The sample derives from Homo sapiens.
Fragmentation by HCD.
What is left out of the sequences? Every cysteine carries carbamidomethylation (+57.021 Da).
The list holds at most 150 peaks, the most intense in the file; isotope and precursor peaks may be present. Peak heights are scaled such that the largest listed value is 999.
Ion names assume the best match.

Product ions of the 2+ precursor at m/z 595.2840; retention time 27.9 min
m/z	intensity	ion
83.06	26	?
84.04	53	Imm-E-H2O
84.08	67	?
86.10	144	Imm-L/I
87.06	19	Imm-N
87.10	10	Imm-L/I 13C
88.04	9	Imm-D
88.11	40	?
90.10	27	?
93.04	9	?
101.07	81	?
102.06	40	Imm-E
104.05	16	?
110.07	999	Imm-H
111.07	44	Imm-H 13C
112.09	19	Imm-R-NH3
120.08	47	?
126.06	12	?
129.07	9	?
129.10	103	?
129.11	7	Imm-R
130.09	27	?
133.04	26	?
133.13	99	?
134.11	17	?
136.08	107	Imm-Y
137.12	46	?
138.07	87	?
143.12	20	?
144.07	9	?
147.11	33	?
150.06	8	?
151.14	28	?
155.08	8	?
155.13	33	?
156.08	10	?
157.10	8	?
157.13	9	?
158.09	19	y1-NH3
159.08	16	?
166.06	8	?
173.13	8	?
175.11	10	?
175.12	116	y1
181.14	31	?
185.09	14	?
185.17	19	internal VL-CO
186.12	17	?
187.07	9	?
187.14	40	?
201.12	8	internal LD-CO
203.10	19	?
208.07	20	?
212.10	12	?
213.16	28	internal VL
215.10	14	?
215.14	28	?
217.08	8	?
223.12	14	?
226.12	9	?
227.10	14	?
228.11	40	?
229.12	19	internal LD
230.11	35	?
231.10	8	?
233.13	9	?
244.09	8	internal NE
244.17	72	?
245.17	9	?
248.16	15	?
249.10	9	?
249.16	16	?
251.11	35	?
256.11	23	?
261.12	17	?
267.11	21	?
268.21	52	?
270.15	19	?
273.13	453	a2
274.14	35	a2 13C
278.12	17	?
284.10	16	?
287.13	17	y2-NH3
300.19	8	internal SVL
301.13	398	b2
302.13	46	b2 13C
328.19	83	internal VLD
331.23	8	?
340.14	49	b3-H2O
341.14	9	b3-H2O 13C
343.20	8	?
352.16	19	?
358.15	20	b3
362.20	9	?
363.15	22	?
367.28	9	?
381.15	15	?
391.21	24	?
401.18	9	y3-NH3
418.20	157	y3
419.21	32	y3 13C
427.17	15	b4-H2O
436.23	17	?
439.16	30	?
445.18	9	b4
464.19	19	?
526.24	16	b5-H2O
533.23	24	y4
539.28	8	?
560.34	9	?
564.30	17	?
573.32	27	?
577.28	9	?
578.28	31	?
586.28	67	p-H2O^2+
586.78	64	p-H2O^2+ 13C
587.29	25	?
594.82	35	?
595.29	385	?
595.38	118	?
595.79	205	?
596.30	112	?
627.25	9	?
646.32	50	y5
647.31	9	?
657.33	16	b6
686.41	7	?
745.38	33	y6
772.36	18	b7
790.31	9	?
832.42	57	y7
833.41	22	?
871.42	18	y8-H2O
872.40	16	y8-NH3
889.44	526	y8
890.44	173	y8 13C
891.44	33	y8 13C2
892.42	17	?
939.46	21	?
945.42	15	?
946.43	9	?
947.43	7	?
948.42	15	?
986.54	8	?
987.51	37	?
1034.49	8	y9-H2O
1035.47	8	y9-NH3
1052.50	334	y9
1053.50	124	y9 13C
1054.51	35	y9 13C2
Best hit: HYGSVLDNER - 0.99
Modifications: none
Formula: C50H76N16O18
Theoretical neutral mass: 1188.5523 Da
Share of listed intensity explained: 61%
Backbone bonds with an ion: 8 of 9
Species: Homo sapiens
Precursor neutral mass: 1188.553 Da
Order not fixed by the main ion series: N8-E9